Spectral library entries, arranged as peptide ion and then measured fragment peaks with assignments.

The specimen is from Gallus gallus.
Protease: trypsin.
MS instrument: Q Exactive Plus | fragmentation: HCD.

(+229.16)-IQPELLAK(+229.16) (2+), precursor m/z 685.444
110.0716 [6] / 120.0807 [15] / 159.0917 [11] /
173.1505 [7] / 175.1566 [7] / 188.1606 [8] /
229.1676 [4] / 230.1698 [100] (whole tag) / 248.1811 [14] /
315.2587 [30] (a1+) / 340.1847 [6] (int(PEL)) / 343.2534 [44] (b1+) /
376.2752 [50] (y1+) / 377.2383 [4] / 430.2899 [9] (y2-NH3+) /
443.3201 [7] (a2+) / 447.3102 [20] (y2+) / 471.3120 [54] (b2+) /
505.3203 [12] (y7-H2O++) / 560.3959 [17] (y3+) / 614.3798 [6] /
651.3816 [4] / 652.9048 [13] / 653.4005 [25] /
673.4819 [9] (y4+) / 676.3867 [8] / 676.9322 [5] (precursor-NH3++) /
697.4044 [6] (b4+) / 743.4575 [6] / 810.5002 [11] (b5+) /
899.5742 [56] (y6+) / 923.5729 [6] (b6+) / 994.6154 [7] (b7+) /
1009.6332 [6] (y7-H2O+) / 1010.6123 [11] (y7-NH3+) / 1027.6439 [12] (y7+) /
1140.7324 [4] / 1211.7267 [14] / 1212.7418 [16] /
1214.7614 [27]
Reliability: 99%

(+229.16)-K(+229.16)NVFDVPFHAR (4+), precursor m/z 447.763
101.0712 [26] / 102.0552 [10] / 110.0715 [36] (Imm-H) /
120.0809 [19] (Imm-F) / 147.0762 [76] / 149.0448 [12] /
167.0550 [20] / 175.1192 [13] (y1+) / 201.0868 [18] /
218.1133 [26] / 223.0635 [13] / 225.0424 [11] /
230.1695 [31] (whole tag) / 314.1728 [10] (y5++) / 327.1769 [18] /
359.0277 [36] / 361.0255 [100] / 376.2739 [24] /
383.2149 [11] (y3+) / 386.7769 [12] / 400.7728 [11] (b3++) /
426.2603 [31] / 434.2582 [39] / 465.8043 [9] /
479.8013 [20] / 519.3483 [11] / 520.3530 [15] /
530.2838 [15] (y4+) / 531.8200 [76] (b5++) / 547.3428 [36] /
548.3473 [59] / 564.3689 [10] / 565.3734 [13] /
627.3364 [14] (y5+) / 648.4097 [14] / 675.4005 [23] /
676.4059 [85] / 702.4233 [10] / 719.4485 [9] /
747.4437 [18]
Reliability: 99%